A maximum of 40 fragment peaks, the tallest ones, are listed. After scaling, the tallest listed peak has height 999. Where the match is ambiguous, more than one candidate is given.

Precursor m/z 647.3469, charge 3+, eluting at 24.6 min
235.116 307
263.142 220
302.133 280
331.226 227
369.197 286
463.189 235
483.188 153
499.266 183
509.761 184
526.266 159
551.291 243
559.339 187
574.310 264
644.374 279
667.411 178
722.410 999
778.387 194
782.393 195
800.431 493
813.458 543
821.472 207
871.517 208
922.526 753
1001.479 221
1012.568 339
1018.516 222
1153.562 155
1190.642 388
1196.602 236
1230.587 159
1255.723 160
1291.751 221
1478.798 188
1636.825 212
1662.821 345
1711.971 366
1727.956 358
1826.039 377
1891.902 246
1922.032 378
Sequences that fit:
1. WDRVKDFATVYVEAIK (confidence 0.90)
Formula: C91H138N22O25
Monoisotopic mass: 1939.0203 Da
Precursor error: -0.8 ppm
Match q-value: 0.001
Precursor neutral mass: 1939.019 Da
Identified fragments:
509.761	b8++
559.339	y5+
722.410	y6+
782.393	b6-H2O+
821.472	y7+
922.526	y8+
1001.479	b8-NH3+
1018.516	b8+
1662.821	b14-H2O+

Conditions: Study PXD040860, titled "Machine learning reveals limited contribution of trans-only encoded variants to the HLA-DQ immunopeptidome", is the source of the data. Material from Homo sapiens was analysed. Sample details: run type: fraction series; strain: IHW09093; material: HLA-homozygous B lymphoblastoid cells; medium: RPMI with 15% fetal bovine serum and sodium pyruvate; extract: HLA-DQ-bound peptides (SPVL3 antibody affinity eluate); fraction: RP-HPLC fraction 23. The analysis was done without digesting the sample with a protease. The measurements were made on TripleTOF 5600.